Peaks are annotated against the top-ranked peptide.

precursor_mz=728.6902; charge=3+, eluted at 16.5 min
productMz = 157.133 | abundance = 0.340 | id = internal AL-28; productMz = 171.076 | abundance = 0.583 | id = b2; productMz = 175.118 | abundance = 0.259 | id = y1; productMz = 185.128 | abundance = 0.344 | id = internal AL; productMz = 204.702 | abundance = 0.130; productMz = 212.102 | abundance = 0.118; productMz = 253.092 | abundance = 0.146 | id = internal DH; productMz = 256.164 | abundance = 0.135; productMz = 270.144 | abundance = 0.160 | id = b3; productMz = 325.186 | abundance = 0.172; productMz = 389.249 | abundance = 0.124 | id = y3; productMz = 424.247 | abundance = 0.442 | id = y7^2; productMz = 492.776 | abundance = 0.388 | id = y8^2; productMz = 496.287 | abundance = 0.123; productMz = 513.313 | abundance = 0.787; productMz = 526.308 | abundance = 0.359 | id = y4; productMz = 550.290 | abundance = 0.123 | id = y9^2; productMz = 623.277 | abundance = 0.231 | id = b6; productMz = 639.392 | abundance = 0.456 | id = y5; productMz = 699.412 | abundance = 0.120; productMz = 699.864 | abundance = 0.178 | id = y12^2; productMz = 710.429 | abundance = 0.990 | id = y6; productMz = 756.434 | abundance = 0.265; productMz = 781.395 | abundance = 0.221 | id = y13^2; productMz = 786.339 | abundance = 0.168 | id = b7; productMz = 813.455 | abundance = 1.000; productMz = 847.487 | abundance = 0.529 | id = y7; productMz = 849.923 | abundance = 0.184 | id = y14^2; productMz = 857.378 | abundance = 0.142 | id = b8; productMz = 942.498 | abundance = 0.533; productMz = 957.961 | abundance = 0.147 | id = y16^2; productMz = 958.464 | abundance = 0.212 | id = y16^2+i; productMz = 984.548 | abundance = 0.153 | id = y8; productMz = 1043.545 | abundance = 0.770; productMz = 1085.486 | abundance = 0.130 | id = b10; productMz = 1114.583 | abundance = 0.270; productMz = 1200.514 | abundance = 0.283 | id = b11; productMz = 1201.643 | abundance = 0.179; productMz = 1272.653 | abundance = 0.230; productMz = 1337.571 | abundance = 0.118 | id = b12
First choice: (+26)-SGVTDHYALDDHHALHLTR (0.85); else anything else (0.15)
Modified residues: an acetaldehyde adduct on the N-terminus
Intensity explained: 61%
Cleavages seen: 14 of 18
Protein match: Methylcrotonoyl-CoA carboxylase beta chain, mitochondrial (Mccc2, Q3ULD5)
Position in protein: 270-288
Protein's organism: Mus musculus
Precursor neutral mass: 2183.049 Da

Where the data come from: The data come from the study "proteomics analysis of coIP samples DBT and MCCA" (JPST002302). The material is from Mus musculus. The sample: genotype: wild type; treatment: anti-MCCA antibody pull-down. Proteolysis: trypsin. Fragmentation by HCD; spectra measured on Q Exactive.